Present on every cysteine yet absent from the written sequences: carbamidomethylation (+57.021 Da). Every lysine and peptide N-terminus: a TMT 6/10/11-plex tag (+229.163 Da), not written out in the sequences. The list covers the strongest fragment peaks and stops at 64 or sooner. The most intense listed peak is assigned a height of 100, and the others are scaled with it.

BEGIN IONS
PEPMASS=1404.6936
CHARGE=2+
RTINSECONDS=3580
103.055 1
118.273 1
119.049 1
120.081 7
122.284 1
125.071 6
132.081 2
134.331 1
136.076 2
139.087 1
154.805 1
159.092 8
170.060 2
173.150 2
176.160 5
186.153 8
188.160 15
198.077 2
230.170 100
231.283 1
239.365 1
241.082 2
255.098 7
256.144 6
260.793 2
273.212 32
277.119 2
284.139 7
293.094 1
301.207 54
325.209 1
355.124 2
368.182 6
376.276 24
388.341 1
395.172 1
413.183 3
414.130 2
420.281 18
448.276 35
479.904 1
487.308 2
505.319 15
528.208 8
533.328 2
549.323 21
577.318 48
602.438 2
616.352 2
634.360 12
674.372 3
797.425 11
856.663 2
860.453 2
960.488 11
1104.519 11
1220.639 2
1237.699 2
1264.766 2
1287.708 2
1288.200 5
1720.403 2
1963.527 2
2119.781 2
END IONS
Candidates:
  AFEPWEDIQENFLYYEEK (confidence 99%)
Calculated mass: 2807.3736 Da
Matched intensity: 82%
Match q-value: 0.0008
Protein: C->U-editing enzyme APOBEC-2 (Apobec2, Q9WV35)
Position in protein: 201-218
Taxon: Mus musculus
Measured neutral mass: 2807.373 Da
Order not fixed by the main ion series: E6-D7, I8-N11, F12-L13
Labelled peaks: intact tag (230.170), b(1) (301.207), b(3) (577.318), b(2) (448.276), a(1) (273.212), y(1) (376.276), a(3) (549.323), a(2) (420.281), y(2) (505.319), y(3) (634.360), b(7) (1104.519), y(4) (797.425), y(5) (960.488), imm. W (159.092), int(PWED) (528.208), imm. F (120.081), int(PW) (284.139), int(PW-CO) (256.144), int(EPW) (413.183), b(4) (674.372), y(7) (1220.639), b(5) (860.453), imm. Y (136.076), y(2)-H2O (487.308), y(3)-H2O (616.352), int(FE) (277.119), int(EPW-H2O) (395.172)

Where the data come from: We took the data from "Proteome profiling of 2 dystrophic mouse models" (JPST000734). Taxonomy: Mus musculus. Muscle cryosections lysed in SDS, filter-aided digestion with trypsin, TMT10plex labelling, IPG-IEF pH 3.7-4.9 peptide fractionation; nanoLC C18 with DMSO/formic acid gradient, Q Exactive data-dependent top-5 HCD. The sample: strain: C57BL/6 background; material: tibialis anterior muscle; health: mixed: healthy and Duchenne muscular dystrophy models; time: 80 weeks of age; multiplexed genotypes: wild type, mdx, mdx52 (3 mice each); fraction: IEF fraction 13. Proteins were proteolysed with trypsin. Fragmentation was carried out by HCD, with Q Exactive as the instrument.